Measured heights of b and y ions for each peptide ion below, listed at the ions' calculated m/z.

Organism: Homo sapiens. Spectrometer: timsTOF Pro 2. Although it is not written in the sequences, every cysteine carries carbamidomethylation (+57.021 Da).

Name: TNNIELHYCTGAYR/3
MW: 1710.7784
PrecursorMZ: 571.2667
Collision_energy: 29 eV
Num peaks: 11
466.241 477 y4+
514.224 641 y8++
567.289 395 y5+
635.288 617 y10++
685.352 448 b6+
691.830 999 y11++
727.319 436 y6+
748.851 938 y12++
890.383 337 y7+
1027.441 255 y8+
1374.611 41 b12+

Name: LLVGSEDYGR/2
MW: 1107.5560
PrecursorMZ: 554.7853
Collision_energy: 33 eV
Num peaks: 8
395.204 999 y3+
510.231 414 y4+
639.273 686 y5+
714.367 620 b7+
726.305 609 y6+
783.327 567 y7+
882.395 821 y8+
995.479 491 y9+

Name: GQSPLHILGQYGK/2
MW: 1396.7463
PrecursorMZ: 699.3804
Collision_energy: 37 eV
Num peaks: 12
367.198 909 y3+
495.256 559 y4+
552.278 909 y5+
620.315 999 b6+
665.362 531 y6+
733.399 892 b7+
846.483 147 b8+
915.505 858 y8+
1028.589 553 y9+
1031.563 553 b10+
1125.641 497 y10+
1194.627 243 b11+

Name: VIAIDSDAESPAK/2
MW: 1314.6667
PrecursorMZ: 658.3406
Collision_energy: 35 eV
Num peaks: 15
213.160 590 b2+
284.197 999 b3+
315.203 608 y3+
397.281 248 b4+
402.235 908 y4+
512.308 433 b5+
531.277 618 y5+
599.340 388 b6+
602.314 517 y6+
717.341 203 y7+
804.373 450 y8+
919.400 492 y9+
1032.484 730 y10+
1103.521 755 y11+
1216.606 175 y12+

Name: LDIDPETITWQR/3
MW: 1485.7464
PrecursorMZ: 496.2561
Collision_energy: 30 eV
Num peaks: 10
303.178 999 y2+
457.229 425 b4+
489.257 404 y3+
554.282 375 b5+
590.305 354 y4+
683.325 491 b6+
703.389 246 y5+
784.372 603 b7+
804.436 520 y6+
933.479 320 y7+

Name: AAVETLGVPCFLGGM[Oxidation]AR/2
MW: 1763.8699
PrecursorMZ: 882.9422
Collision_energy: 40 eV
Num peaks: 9
472.240 871 b5+
507.234 346 y5+
585.324 681 b6+
620.318 999 y6+
642.346 731 b7+
741.414 279 b8+
767.387 742 y7+
1024.470 553 y9+
1180.560 502 y11+

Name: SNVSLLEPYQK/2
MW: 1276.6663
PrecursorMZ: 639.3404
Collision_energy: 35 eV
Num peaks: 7
275.171 807 y2+
301.151 999 b3+
664.330 728 y5+
777.414 909 y6+
840.446 604 b8+
890.498 514 y7+
1076.599 525 y9+

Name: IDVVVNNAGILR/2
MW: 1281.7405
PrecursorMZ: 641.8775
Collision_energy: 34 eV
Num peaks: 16
229.118 258 b2+
288.203 417 y2+
328.187 356 b3+
427.255 298 b4+
458.309 497 y4+
526.324 204 b5+
529.346 129 y5+
640.366 183 b6+
643.389 326 y6+
754.409 218 b7+
757.432 999 y7+
825.446 91 b8+
856.500 519 y8+
955.568 340 y9+
1054.637 157 y10+
1169.664 424 y11+

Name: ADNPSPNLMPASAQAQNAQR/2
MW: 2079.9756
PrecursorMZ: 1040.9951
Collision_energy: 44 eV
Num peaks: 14
374.215 444 y3+
485.199 460 b5+
488.258 218 y4+
687.353 999 y6+
696.295 420 b7+
809.379 380 b8+
815.412 238 y7+
940.419 357 b9+
973.481 484 y9+
1108.509 424 b11+
1141.571 380 y11+
1266.578 313 b13+
1272.611 309 y12+
1683.823 404 y16+

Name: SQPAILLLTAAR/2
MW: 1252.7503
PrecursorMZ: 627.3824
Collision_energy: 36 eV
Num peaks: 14
216.098 404 b2+
317.193 567 y3+
384.188 450 b4+
418.241 271 y4+
497.272 506 b5+
531.325 761 y5+
610.356 398 b6+
644.409 968 y6+
723.440 145 b7+
757.493 999 y7+
870.577 419 y8+
937.572 287 b9+
941.614 34 y9+
1038.667 537 y10+